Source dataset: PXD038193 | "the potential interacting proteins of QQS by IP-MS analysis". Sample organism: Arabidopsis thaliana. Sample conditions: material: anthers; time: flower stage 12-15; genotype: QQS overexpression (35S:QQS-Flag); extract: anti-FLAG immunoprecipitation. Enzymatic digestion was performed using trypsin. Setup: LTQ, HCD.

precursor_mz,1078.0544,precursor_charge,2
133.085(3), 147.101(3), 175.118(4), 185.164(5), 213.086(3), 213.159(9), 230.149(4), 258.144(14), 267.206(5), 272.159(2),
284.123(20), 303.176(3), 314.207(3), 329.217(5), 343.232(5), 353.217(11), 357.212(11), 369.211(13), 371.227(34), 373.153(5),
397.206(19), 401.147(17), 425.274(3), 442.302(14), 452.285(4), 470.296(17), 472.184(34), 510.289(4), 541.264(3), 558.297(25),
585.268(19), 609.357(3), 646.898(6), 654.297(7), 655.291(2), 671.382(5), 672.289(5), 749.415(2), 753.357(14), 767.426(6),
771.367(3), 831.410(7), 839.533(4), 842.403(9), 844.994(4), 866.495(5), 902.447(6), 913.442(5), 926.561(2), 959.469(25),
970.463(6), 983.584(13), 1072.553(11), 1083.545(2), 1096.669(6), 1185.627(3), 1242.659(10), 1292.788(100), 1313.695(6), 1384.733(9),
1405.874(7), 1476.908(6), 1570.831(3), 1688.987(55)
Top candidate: C[Pyro-carbamidomethyl]TGVALSVAAGLLGAC[Carbamidomethyl]LPGTGAR
Confidence in the match: 70%
Fragment assignments: 371.227 int(VALS), 472.184 b5, 959.469 y10, 558.297 y6, 585.268 b6, 401.147 b4, 258.144 int(TGV), 753.357 b8-18, 369.211 int(LPGT), 1072.553 y11, 1242.659 y13, 842.403 b9, 1384.733 y15, 831.410 y8, 970.463 b11, 902.447 y9, 1313.695 y14, 671.382 y7, 373.153 a4, 913.442 b10, 175.118 y1, 1570.831 y17, 771.367 b8, 303.176 y3, 1185.627 y12, 272.159 int(ALS), 1083.545 b12